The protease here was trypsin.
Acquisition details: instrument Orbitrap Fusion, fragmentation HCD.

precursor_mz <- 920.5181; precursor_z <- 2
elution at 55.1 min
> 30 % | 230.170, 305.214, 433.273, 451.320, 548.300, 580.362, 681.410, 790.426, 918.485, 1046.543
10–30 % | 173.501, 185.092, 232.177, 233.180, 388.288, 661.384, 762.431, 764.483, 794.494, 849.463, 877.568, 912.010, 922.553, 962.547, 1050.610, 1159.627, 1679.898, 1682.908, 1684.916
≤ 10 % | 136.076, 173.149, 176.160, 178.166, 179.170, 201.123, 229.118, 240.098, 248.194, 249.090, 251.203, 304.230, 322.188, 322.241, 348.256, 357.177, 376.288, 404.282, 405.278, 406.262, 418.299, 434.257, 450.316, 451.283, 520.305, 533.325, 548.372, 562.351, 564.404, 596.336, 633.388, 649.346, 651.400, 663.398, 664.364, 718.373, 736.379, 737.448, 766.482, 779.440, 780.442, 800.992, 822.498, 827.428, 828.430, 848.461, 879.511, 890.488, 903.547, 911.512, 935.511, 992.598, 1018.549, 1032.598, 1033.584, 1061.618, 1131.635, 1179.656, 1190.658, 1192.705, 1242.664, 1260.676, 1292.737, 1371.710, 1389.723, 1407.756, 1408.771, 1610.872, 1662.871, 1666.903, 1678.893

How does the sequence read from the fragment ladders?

Since the precursor at m/z 920.5181 has charge 2+, its neutral mass is 1839.022 Da.

Stepping through the y ions from the C-terminus, beginning from water plus a proton (19.018):
y1 451.320: +432.302 = K(+304.21)
y2 580.362: +129.042 = E
y3 681.410: +101.048 = T
y4 794.494: +113.084 = L/I
y5 922.553: +128.059 = Q
y6 1050.610: +128.057 = Q
y7 1179.656: +129.046 = E
y8 1292.737: +113.081 = L/I
y9 1407.756: +115.019 = D
MH+ exceeds the last y ion by 432.27, corresponding to Q with the terminal +304.21

b series, read from the N-terminus, starting from a proton (1.007):
b1 433.273: +432.266 = Q with the terminal +304.21
b2 548.300: +115.027 = D
b3 661.384: +113.084 = L/I
b4 790.426: +129.042 = E
b5 918.485: +128.059 = Q
b6 1046.543: +128.058 = Q
b7 1159.627: +113.084 = L/I
b8 1260.676: +101.049 = T
b9 1389.723: +129.047 = E
Gap from the last b ion to MH+ - H2O: 432.30 = K(+304.21)

Match = (+304.21)-QDLEQQLTEK(+304.21), mass (calc.) = 1839.023 Da. Note that the steps do not separate L from I.

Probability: 0.99
Fragment annotation:
201.123,internal-DL-CO
229.118,internal-DL
305.214,whole tag
405.278,a1
433.273,b1
451.320,y1
520.305,a2
548.300,b2
562.351,y2-H2O
580.362,y2
633.388,a3
661.384,b3
663.398,y3-H2O
681.410,y3
762.431,a4
790.426,b4
794.494,y4
890.488,a5
911.512,prec-H2O++
912.010,prec-NH3++
918.485,b5
922.553,y5
1018.549,a6
1032.598,y6-H2O
1033.584,y6-NH3
1046.543,b6
1050.610,y6
1131.635,a7
1159.627,b7
1179.656,y7
1242.664,b8-H2O
1260.676,b8
1292.737,y8
1371.710,b9-H2O
1389.723,b9
1407.756,y9